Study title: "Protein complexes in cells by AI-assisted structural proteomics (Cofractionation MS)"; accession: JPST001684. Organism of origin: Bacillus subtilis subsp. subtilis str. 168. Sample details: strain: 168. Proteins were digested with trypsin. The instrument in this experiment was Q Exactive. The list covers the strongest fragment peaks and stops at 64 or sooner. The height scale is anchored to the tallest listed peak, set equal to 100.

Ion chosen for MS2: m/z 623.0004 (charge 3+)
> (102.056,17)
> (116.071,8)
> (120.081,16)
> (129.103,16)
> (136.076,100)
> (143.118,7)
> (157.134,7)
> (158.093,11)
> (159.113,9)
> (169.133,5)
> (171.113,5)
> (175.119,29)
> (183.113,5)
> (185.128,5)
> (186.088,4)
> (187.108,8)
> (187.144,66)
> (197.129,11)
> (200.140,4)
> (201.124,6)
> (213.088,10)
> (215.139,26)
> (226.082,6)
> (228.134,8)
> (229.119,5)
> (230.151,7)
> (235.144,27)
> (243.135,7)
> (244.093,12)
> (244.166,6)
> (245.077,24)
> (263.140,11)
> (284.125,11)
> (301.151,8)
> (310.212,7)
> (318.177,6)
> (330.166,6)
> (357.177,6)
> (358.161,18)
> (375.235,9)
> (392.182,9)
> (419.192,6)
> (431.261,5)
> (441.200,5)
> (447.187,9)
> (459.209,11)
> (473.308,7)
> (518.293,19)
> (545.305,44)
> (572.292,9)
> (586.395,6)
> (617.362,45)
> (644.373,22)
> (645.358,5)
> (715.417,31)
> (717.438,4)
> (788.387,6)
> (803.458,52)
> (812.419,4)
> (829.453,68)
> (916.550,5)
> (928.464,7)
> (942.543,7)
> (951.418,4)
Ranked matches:
1. YVELPDAYISVVE[Methyl]SLR (90%)
PTMs: methylation on E13 | Monoisotopic mass: 1865.9775 Da | Share of listed intensity explained: 39% | Cleavages seen: 9 of 15 | From protein: CTP synthase (pyrG, P13242) | Taxon: Bacillus subtilis | Observed mass: 1865.979 Da | Order not fixed by the main ion series: Y1-V2, L4-A7, S10-V11, S14-L15
Peak annotations:
> (102.056,17) = immonium E
> (116.071,8) = ?
> (120.081,16) = ?
> (129.103,16) = ?
> (136.076,100) = immonium Y
> (143.118,7) = ?
> (157.134,7) = ?
> (158.093,11) = y1-NH3
> (159.113,9) = ?
> (169.133,5) = ?
> (171.113,5) = ?
> (175.119,29) = y1
> (183.113,5) = ?
> (185.128,5) = ?
> (186.088,4) = ?
> (187.108,8) = ?
> (187.144,66) = ?
> (197.129,11) = ?
> (200.140,4) = ?
> (201.124,6) = ?
> (213.088,10) = ?
> (215.139,26) = ?
> (226.082,6) = ?
> (228.134,8) = ?
> (229.119,5) = ?
> (230.151,7) = ?
> (235.144,27) = a2
> (243.135,7) = ?
> (244.093,12) = ?
> (244.166,6) = ?
> (245.077,24) = ?
> (263.140,11) = b2
> (284.125,11) = internal-PDA
> (301.151,8) = ?
> (310.212,7) = ?
> (318.177,6) = ?
> (330.166,6) = internal-VE[Methyl]S
> (357.177,6) = ?
> (358.161,18) = ?
> (375.235,9) = y3
> (392.182,9) = b3
> (419.192,6) = ?
> (431.261,5) = ?
> (441.200,5) = ?
> (447.187,9) = internal-PDAY
> (459.209,11) = ?
> (473.308,7) = ?
> (518.293,19) = y4
> (545.305,44) = ?
> (572.292,9) = ?
> (586.395,6) = ?
> (617.362,45) = y5
> (644.373,22) = ?
> (645.358,5) = ?
> (715.417,31) = ?
> (717.438,4) = ?
> (788.387,6) = b7
> (803.458,52) = y7
> (812.419,4) = ?
> (829.453,68) = ?
> (916.550,5) = y8
> (928.464,7) = ?
> (942.543,7) = ?
> (951.418,4) = ?